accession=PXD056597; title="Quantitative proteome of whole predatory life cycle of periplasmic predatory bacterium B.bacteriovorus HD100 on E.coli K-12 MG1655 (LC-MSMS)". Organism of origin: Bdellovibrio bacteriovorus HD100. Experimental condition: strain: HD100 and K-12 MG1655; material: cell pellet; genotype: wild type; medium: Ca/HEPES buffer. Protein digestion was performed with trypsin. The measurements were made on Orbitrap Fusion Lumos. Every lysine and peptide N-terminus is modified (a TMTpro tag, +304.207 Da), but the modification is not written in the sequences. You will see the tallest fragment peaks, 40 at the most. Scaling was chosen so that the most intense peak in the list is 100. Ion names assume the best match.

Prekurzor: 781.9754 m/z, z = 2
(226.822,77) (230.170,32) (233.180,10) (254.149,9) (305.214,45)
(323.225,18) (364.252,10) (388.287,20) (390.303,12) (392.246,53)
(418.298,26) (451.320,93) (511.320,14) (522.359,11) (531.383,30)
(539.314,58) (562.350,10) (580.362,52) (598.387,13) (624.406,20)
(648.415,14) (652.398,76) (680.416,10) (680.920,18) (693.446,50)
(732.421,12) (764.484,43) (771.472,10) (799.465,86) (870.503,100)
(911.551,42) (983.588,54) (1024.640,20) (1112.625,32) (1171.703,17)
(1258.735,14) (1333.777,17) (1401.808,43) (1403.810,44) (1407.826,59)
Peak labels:
- y1 +K, 451.32
- y2 +E, 580.36
- y3 +I, 693.45
- y4 +A, 764.48
- y5 +F, 911.55
- y6 +L, 1024.64
- y7 +F, 1171.70
- b1 +S, 392.25
- b2 +F, 539.31
- b3 +L, 652.40
- b4 +F, 799.47
- b5 +A, 870.50
- b6 +I, 983.59
- b7 +E, 1112.63
- y2-18, 562.35
- a1, 364.25
- a2, 511.32
- a3, 624.41
- a4, 771.47
- intact tag, 305.21
First choice: SFLFAIEK, 0.99
PTMs: only the fixed ones | Elemental formula: C63[13C]14H121N11[15N]4O18 | Theoretical neutral mass: 1561.9365 Da | Precursor mass error: -0.2 ppm | Explained intensity: 64% | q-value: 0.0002 | Protein match: DEAD-box ATP-dependent RNA helicase RhpA (rhlE, Q6MR64) | Stretches of unproven order: none